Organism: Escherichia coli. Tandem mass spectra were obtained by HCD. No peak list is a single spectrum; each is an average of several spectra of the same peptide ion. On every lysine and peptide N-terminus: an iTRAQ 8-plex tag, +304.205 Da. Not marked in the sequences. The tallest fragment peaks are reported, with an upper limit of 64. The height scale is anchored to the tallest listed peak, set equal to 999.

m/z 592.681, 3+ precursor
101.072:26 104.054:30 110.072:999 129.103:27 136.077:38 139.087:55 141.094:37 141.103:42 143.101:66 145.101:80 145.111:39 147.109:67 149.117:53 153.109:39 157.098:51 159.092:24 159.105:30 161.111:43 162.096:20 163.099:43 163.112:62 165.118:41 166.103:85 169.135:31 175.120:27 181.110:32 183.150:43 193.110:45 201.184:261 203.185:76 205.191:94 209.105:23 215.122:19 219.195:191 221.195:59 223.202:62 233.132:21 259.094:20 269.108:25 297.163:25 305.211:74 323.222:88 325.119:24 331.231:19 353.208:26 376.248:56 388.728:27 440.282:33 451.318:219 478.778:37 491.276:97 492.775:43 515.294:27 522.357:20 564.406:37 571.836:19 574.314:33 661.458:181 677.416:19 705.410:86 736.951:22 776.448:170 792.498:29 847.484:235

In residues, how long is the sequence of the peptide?
Peptide length = 11 residues.

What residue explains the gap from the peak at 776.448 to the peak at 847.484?
gap=71.036; residue=alanine (A); residue mass=71.037

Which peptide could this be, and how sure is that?
ADTIAAHMPLK - 99%

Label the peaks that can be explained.
| m/z | ion |
|---|---|
| 104.05 | imm(M) |
| 110.07 | imm(H) |
| 181.11 | int. AH-CO |
| 209.11 | int. AH |
| 269.11 | int. HM |
| 305.21 | cleaved tag |
| 331.23 | y3++ |
| 376.25 | b1 |
| 451.32 | y1 |
| 491.28 | b2 |
| 492.78 | b7++ |
| 564.41 | y2 |
| 574.31 | b3-H2O |
| 661.46 | y3 |
| 677.42 | a4 |
| 705.41 | b4 |
| 776.45 | b5 |
| 792.50 | y4 |
| 847.48 | b6 |